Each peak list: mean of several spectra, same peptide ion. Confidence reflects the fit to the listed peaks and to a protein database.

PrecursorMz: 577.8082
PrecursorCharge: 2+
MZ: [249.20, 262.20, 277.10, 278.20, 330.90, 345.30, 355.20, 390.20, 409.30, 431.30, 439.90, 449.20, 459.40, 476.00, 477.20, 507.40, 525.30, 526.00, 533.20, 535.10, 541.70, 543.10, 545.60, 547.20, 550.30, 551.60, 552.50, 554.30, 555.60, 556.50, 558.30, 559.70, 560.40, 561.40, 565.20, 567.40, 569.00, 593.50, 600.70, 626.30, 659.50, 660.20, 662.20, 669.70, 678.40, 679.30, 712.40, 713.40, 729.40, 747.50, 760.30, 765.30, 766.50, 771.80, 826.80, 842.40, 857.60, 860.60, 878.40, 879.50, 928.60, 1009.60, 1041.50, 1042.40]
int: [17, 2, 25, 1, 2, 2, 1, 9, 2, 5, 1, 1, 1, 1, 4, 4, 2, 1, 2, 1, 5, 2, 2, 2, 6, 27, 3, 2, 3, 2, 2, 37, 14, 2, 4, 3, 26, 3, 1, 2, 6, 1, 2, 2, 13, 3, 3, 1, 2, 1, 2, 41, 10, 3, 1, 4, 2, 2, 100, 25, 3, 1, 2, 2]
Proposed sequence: IYLSTPAFDK - 99%
Calculated mass: 1153.6019 Da
Matched intensity: 59%
Backbone bonds with an ion: 5 of 9
Protein's organism: Schizosaccharomyces pombe
Order not fixed by the main ion series: T5-A7, F8-K10
Annotated peaks: 878.40 y8; 765.30 y7; 569.00 precursor-H2O²⁺; 879.50 y8 iso1; 277.10 b2; 249.20 a2; 678.40 y6; 390.20 b3; 550.30 a5; 477.20 b4; 679.30 y6 iso1; 1041.50 y9; 409.30 y3; 1042.40 y9 iso1

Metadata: The sample was taken from Schizosaccharomyces pombe. The fragments were produced by CID. Fragment tolerance: 0.5 m/z.